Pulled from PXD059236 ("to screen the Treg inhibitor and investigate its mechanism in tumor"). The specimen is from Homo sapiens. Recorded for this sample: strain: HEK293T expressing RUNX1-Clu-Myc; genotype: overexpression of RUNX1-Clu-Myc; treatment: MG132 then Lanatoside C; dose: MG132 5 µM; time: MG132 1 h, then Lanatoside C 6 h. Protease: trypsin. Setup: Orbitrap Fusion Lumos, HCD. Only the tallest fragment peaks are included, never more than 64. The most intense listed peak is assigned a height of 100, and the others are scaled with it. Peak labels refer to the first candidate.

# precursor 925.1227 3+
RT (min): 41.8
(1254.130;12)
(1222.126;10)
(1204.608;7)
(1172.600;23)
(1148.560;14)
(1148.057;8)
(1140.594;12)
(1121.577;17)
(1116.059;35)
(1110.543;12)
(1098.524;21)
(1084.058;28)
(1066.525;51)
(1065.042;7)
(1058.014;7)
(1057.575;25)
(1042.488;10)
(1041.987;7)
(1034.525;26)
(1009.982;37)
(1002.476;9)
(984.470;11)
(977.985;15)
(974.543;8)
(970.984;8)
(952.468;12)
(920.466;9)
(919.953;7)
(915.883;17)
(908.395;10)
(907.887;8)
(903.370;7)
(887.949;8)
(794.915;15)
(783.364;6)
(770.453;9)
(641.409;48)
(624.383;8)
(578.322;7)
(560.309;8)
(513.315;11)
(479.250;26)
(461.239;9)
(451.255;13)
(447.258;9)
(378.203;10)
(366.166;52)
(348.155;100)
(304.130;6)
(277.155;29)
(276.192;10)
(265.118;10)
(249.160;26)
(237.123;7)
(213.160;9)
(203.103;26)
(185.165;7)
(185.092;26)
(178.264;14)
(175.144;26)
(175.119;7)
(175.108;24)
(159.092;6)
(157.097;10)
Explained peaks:
- y5, 641.409
- y6, 770.453
- y8, 974.543
- y9, 1121.577
- y15++, 919.953
- y16++, 984.470
- y17++, 1041.987
- y18++, 1098.524
- y19++, 1148.057
- y20++, 1204.608
- b2, 203.103
- b3, 366.166
- b4, 479.250
- b5, 578.322
- y5-NH3, 624.383
- y9-CH4SO, 1057.575
- y10-CH4SO, 1172.600
- y15-CH4SO++, 887.949
- y16-CH4SO++, 952.468
- y17-CH4SO++, 1009.982
- y18-CH4SO++, 1066.525
- y19-CH4SO++, 1116.059
- b2-H2O, 185.092
- b3-H2O, 348.155
- b4-H2O, 461.239
- b5-H2O, 560.309
- a2, 175.108
- a4, 451.255
- int LV-CO, 185.165
- int LV, 213.160
- int TY-CO, 237.123
- int YL-CO, 249.160
- int TY, 265.118
- int YL, 277.155
- int TYL, 378.203
- y17++ M+1, 1042.488
- y19++ M+1, 1148.560
Peptide candidates:
#1 TTYLVLDEADRM(ox)LDM(ox)GFEPQIRK [firm, 99%]
Modifications: oxidation on M12 and oxidation on M15 | Elemental formula: C120H193N31O40S2 | Mass error: +0.0 ppm | Share of listed intensity explained: 70% | Bonds covered: 11 of 22 | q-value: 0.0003 | From protein: Probable ATP-dependent RNA helicase DDX5 (DDX5, P17844) | Position in protein: 242-264 | Species: Homo sapiens | Precursor neutral mass: 2772.346 Da